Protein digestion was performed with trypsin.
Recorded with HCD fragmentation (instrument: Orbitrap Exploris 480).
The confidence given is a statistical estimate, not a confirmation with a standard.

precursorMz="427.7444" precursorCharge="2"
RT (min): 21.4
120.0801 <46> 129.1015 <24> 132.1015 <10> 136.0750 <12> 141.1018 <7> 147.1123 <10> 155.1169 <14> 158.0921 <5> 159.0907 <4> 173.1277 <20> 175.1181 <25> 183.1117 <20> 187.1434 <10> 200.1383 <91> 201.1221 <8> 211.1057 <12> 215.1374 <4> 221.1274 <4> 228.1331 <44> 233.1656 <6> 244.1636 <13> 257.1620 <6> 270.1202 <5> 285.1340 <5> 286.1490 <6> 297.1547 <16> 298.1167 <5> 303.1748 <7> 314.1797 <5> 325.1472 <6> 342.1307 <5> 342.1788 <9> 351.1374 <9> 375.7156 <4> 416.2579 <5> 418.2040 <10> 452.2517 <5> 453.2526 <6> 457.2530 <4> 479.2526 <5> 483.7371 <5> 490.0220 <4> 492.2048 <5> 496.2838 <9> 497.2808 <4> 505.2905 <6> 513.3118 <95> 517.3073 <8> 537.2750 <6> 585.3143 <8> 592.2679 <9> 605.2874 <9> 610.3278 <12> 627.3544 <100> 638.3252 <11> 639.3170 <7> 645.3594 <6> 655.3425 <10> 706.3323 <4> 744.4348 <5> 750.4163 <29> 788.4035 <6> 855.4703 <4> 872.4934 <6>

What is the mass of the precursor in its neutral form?
From (m/z − 1.00728) × 2 we get 853.474 Da.

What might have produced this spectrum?
#1 NLNPIQR 0.98

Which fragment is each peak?
158.0921 = y1-NH3; 175.1181 = y1; 200.1383 = a2; 211.1057 = b2-NH3; 228.1331 = b2; 257.1620 = y4++; 286.1490 = y2-NH3; 303.1748 = y2; 314.1797 = y5++; 325.1472 = b3-NH3; 342.1788 = b3; 416.2579 = y3; 496.2838 = y4-NH3; 513.3118 = y4; 610.3278 = y5-NH3; 627.3544 = y5